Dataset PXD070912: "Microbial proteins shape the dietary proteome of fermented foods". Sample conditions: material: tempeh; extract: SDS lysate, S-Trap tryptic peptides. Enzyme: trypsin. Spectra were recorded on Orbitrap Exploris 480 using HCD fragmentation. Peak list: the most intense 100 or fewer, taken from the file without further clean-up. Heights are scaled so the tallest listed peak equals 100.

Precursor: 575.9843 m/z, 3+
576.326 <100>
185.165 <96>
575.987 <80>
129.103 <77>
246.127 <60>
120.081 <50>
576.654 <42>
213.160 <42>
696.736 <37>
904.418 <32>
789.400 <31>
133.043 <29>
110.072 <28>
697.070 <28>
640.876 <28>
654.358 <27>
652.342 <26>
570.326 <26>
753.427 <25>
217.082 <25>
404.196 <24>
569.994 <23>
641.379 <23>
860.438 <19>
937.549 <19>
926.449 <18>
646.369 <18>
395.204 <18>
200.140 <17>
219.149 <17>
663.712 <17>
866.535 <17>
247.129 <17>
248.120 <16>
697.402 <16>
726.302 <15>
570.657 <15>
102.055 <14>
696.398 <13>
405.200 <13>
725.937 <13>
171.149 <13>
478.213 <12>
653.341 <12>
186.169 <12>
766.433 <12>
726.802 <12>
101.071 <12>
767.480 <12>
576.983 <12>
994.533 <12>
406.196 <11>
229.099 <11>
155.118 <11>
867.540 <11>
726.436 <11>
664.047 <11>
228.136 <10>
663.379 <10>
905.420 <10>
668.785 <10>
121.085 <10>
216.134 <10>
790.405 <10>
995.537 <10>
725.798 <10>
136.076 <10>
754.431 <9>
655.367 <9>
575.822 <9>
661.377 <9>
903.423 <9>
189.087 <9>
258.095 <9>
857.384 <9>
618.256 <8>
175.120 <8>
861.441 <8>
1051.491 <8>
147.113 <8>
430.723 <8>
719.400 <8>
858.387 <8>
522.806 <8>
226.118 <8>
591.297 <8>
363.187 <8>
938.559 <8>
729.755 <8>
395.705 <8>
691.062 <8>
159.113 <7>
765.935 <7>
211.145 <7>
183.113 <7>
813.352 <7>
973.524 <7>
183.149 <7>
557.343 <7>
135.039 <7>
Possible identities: {"RAIPSEVLAHSYNLR": "secure, 99%"}
Modified residues: none; Elemental formula: C76H124N24O22; Calculated monoisotopic mass: 1724.9322 Da; Matched intensity: 27%; Cleavage: one end was not made by the enzyme
Annotation: 576.33 (parent+++ iso1) | 575.99 (parent+++) | 789.40 (y6) | 110.07 (Imm-H) | 654.36 (b6) | 652.34 (y5) | 753.43 (b7) | 860.44 (y7) | 937.55 (b9) | 395.20 (y6++) | 102.06 (Imm-E) | 653.34 (y5 iso1) | 790.41 (y6 iso1) | 136.08 (Imm-Y) | 754.43 (b7 iso1) | 655.37 (b6 iso1) | 175.12 (y1) | 861.44 (y7 iso1) | 430.72 (y7++) | 938.56 (b9 iso1) | 395.71 (y6++ iso1) | 973.52 (y8)